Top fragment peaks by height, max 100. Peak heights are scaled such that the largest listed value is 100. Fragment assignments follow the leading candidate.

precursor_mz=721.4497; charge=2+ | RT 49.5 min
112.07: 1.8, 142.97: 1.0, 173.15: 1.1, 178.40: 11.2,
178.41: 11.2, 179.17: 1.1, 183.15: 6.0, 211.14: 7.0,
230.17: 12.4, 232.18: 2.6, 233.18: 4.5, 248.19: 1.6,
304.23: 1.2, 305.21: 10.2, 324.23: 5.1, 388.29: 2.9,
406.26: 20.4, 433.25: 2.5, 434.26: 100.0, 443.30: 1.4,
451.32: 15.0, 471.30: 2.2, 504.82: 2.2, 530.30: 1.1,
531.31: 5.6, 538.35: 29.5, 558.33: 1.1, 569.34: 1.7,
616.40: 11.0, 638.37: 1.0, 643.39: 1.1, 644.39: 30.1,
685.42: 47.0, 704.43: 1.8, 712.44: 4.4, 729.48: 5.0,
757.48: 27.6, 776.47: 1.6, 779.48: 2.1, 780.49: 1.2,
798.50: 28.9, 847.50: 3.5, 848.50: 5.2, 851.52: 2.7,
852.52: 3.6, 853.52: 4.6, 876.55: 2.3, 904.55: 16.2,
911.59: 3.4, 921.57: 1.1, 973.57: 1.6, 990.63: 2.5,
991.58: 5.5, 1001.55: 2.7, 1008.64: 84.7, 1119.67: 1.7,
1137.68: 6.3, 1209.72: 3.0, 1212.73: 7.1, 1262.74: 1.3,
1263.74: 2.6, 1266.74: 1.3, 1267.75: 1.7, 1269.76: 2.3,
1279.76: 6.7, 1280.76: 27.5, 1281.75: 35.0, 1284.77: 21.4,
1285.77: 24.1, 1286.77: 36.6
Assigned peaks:
* 451.32 = y1 +K(+304.21)
* 538.35 = y2 +S
* 685.42 = y3 +F
* 798.50 = y4 +I
* 911.59 = y5 +I
* 1008.64 = y6 +P
* 504.82 = y6^2
* 434.26 = b1 +(+304.21)-E
* 531.31 = b2 +P
* 644.39 = b3 +I
* 757.48 = b4 +I
* 904.55 = b5 +F
* 991.58 = b6 +S
* 780.49 = y4-H2O
* 990.63 = y6-H2O
* 973.57 = b6-H2O
* 406.26 = a1
* 616.40 = a3
* 729.48 = a4
* 876.55 = a5
* 712.44 = p-H2O^2
* 183.15 = int PI-CO
* 211.14 = int PI
* 324.23 = int PII
* 471.30 = int PIIF
* 558.33 = int PIIFS
* 305.21 = tag ion
Best match: (+304.21)-EPIIFSK(+304.21) (0.99)
PTMs: a TMTpro tag on the N-terminus and a TMTpro tag on K7
Error: +0.8 ppm
Intensity explained: 64%
Cleavages seen: 6 of 6
Neutral mass: 1440.885 Da

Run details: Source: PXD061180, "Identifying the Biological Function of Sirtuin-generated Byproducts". organism=Homo sapiens. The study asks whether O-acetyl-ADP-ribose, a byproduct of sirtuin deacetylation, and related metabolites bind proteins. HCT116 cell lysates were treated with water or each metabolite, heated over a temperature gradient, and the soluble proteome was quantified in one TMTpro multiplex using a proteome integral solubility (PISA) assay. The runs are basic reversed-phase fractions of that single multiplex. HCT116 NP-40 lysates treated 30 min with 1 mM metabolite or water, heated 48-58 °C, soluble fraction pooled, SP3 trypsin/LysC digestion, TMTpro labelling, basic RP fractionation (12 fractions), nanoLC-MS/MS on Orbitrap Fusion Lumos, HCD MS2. The proteins underwent trypsin digestion. Note that the data were acquired on Orbitrap Fusion Lumos with HCD fragmentation.